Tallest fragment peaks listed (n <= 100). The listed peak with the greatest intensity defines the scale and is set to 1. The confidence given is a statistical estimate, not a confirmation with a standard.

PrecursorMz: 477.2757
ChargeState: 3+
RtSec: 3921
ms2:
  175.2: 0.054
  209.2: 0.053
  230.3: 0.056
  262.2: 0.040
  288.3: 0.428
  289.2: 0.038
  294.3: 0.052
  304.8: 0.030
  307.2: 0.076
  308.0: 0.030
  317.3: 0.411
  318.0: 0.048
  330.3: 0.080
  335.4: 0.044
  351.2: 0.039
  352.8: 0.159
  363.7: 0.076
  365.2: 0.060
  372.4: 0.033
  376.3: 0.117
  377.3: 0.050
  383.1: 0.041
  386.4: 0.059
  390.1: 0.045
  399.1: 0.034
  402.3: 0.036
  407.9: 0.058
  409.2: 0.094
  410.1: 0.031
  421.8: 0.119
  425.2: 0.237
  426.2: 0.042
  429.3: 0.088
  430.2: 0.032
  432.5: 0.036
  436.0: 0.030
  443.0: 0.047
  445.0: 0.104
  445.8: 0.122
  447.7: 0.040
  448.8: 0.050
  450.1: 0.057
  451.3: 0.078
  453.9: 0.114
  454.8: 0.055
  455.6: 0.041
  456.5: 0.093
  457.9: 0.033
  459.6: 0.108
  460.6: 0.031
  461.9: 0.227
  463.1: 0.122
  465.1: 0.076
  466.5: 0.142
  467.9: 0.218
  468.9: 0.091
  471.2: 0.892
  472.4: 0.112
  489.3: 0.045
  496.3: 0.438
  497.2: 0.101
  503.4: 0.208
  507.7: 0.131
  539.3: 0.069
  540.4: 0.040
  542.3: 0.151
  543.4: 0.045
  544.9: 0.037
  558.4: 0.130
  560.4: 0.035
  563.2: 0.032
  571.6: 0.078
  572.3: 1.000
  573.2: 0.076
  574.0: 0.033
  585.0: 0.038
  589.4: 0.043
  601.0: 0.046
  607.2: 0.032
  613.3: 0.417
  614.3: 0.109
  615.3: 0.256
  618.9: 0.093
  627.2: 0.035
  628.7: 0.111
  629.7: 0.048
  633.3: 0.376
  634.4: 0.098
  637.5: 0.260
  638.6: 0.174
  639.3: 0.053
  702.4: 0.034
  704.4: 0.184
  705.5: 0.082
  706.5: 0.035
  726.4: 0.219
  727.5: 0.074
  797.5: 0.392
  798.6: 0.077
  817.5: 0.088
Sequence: (tmt)-AQLALAHAYSR [0.99]
Modifications: a TMT 6/10/11-plex tag on the N-terminus
Formula: C61[13C]4H105N18[15N]O17
Calculated monoisotopic mass: 1428.8040 Da
Error: +0.9 ppm
Taxon: Paratrimastix pyriformis
Measured neutral mass: 1428.805 Da
Ion assignments:
| m/z | ion |
|---|---|
| 262.2 | y2 |
| 425.2 | y3 |
| 496.3 | y4 |
| 633.3 | y5 |
| 317.3 | y5^2 |
| 704.4 | y6 |
| 352.8 | y6^2 |
| 817.5 | y7 |
| 409.2 | y7^2 |
| 445.0 | y8^2 |
| 429.3 | b2 |
| 542.3 | b3 |
| 613.3 | b4 |
| 797.5 | b6 |
| 467.9 | b7^2 |
| 503.4 | b8^2 |
| 471.2 | precursor-H2O^3 |
| 426.2 | y3 13C |
| 430.2 | b2 13C |
| 497.2 | y4 13C |
| 543.4 | b3 13C |
| 614.3 | b4 13C |
| 634.4 | y5 13C |
| 705.5 | y6 13C |
| 798.6 | b6 13C |

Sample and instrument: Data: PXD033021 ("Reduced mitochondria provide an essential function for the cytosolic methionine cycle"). Biological source: Paratrimastix pyriformis. Recorded for this sample: material: cells; tmt channels: differential centrifugation subcellular fractions (LOPIT). For digestion, trypsin was used. Instrument = Orbitrap Fusion; fragmentation = CID. Fragment masses are of low resolution, good to about 0.5 m/z.